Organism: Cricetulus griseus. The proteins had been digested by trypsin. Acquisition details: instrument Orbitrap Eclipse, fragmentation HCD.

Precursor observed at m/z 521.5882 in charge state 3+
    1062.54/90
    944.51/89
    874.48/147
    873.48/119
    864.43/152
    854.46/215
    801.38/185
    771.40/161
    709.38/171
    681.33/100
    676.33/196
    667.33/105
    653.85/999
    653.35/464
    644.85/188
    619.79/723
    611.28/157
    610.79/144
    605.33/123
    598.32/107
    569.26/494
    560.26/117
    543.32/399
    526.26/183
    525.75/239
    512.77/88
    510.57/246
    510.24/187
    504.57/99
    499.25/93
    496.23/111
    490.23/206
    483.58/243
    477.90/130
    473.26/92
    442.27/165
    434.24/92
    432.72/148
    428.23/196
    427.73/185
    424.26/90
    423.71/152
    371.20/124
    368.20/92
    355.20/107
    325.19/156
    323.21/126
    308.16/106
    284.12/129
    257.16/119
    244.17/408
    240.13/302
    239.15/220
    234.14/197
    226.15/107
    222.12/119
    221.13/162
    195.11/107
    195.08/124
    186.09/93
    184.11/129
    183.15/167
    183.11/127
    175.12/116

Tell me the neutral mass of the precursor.
1561.743 Da, i.e. (m/z − 1.00728) × 3.

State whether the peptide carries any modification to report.
The answer is no.

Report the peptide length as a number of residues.
Number of residues: 14.

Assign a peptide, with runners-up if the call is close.
NPLTSADEHNIHSK
P(correct): 99%

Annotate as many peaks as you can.
234.14	y2 +SK
371.20	y3 +H
598.32	y5 +NI
368.20	y6++ +H
864.43	y7 +E
432.72	y7++
490.23	y8++ +D
525.75	y9++ +A
569.26	y10++ +S
619.79	y11++ +T
676.33	y12++ +L
483.58	y13+++ +P
325.19	b3 +NPL
423.71	y7-H2O++
560.26	y10-H2O++
610.79	y11-H2O++
611.28	y11-NH3++
667.33	y12-H2O++
195.08	b2-NH3
308.16	b3-NH3
681.33	b7-H2O
184.11	a2